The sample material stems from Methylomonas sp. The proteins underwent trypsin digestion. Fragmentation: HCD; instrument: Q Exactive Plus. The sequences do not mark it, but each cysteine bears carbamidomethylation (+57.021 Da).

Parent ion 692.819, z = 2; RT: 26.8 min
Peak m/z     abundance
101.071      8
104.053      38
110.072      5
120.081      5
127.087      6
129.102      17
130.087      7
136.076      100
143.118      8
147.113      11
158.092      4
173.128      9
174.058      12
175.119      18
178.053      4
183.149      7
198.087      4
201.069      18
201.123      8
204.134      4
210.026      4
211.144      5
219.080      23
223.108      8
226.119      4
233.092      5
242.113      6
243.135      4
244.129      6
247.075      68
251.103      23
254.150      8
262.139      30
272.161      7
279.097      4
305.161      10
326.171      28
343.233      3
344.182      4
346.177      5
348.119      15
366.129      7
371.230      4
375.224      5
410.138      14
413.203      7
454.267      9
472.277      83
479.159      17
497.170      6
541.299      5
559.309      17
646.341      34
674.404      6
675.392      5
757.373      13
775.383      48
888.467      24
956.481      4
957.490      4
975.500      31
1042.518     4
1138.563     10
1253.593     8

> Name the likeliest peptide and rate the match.
MDYSIESSPLDK
Posterior probability: 99%
Also possible: nothing close

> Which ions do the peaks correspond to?
m/z 136.08: immonium Y
m/z 472.28: y4
m/z 247.08: b2
m/z 775.38: y7
m/z 104.05: immonium M
m/z 646.34: y6
m/z 975.50: y9
m/z 262.14: y2
m/z 326.17: internal-PLD
m/z 888.47: y8
m/z 251.10: internal-YS
m/z 219.08: a2
m/z 479.16: b4-H2O
m/z 559.31: y5
m/z 129.10: y1-H2O
m/z 348.12: internal-DYS-H2O
m/z 410.14: b3
m/z 757.37: y7-H2O
m/z 147.11: y1
m/z 1138.56: y10
m/z 173.13: internal-SI-CO
m/z 454.27: y4-H2O
m/z 223.11: internal-YS-CO
m/z 201.12: internal-SI
m/z 1253.59: y11
m/z 183.15: internal-PL-CO
m/z 366.13: internal-DYS
m/z 130.09: y1-NH3
m/z 413.20: internal-SPLD
m/z 497.17: b4
m/z 244.13: y2-H2O
m/z 233.09: internal-YS-H2O
m/z 375.22: y3
m/z 541.30: y5-H2O
m/z 211.14: internal-PL
m/z 243.14: internal-IE
m/z 957.49: y9-H2O
m/z 279.10: internal-DY

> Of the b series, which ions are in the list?
b2, b3 and b4.